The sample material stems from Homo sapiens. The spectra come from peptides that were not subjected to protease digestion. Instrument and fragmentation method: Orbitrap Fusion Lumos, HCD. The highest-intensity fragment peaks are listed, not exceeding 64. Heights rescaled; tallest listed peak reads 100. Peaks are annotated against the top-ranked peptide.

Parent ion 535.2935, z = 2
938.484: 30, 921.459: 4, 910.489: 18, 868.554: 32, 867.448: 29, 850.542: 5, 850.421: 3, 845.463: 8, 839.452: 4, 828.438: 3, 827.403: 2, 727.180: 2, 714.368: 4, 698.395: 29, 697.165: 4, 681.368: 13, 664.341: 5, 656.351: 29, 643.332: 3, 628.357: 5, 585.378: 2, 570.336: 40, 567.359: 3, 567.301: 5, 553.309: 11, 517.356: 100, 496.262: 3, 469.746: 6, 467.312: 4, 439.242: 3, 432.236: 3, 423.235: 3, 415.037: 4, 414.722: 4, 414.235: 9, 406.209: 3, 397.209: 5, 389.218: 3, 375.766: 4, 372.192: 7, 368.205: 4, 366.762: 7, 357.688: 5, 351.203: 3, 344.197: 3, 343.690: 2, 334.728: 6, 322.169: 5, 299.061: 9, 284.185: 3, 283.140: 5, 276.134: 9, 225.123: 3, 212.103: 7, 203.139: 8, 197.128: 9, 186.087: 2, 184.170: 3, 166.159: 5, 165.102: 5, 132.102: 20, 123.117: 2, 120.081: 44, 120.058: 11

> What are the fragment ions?
132.102: y1
203.139: y2
414.235: y4
570.336: y5
698.395: y6
845.463: y7
423.235: y7(2+)
225.123: b2
372.192: b3
656.351: b5
867.448: b7
938.484: b8
469.746: b8(2+)
397.209: y4-NH3
553.309: y5-NH3
681.368: y6-NH3
828.438: y7-NH3
414.722: y7-NH3(2+)
368.205: b6-H2O(2+)
850.421: b7-NH3
921.459: b8-NH3
197.128: a2
344.197: a3
628.357: a5
839.452: a7
910.489: a8
186.087: int NA
212.103: int PN
276.134: int FQ
283.140: int PNA
389.218: int LFQ
432.236: int FQR
439.242: int RPNA
496.262: int QRPN
120.081: imm. F

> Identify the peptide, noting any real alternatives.
(pyro)-QLFQRPNAL
Posterior probability: 0.99